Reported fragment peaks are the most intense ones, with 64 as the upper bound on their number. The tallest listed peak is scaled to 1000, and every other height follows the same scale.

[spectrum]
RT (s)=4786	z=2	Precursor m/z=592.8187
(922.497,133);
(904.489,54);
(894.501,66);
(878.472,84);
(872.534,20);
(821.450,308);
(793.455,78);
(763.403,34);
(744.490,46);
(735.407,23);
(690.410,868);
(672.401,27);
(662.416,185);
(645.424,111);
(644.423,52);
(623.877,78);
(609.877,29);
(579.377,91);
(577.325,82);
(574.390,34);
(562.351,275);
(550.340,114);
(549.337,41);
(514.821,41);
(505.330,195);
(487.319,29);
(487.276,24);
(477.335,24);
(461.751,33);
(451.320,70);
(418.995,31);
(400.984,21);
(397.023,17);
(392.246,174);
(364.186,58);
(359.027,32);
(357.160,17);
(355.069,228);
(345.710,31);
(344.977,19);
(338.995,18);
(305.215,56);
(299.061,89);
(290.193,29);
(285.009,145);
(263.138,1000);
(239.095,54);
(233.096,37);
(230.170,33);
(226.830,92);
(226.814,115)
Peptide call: [TMTpro]-SLGQMTPF
Conf.: 99%
Competing matches: none
Mods: a TMTpro tag on the N-terminus | Molecular formula: C47[13C]7H86N10[15N]2O15S | Error: -0.3 ppm | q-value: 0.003 | Protein: Two-component response regulator (Bd0299, Q6MR02) | Location: 76-83 | Organism: Bdellovibrio bacteriovorus | Peptide ends: one end was not made by the enzyme
Assigned peaks: {"233.096": "int MT", "263.138": "y2", "305.215": "tag ion", "364.186": "y3", "392.246": "b1", "477.335": "a2", "487.319": "b2-H2O", "505.330": "b2", "562.351": "b3", "662.416": "a4", "672.401": "b4-H2O", "690.410": "b4", "793.455": "a5", "821.450": "b5", "894.501": "a6", "904.489": "b6-H2O", "922.497": "b6"}

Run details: enzyme=trypsin. Acquisition was done on Orbitrap Fusion Lumos.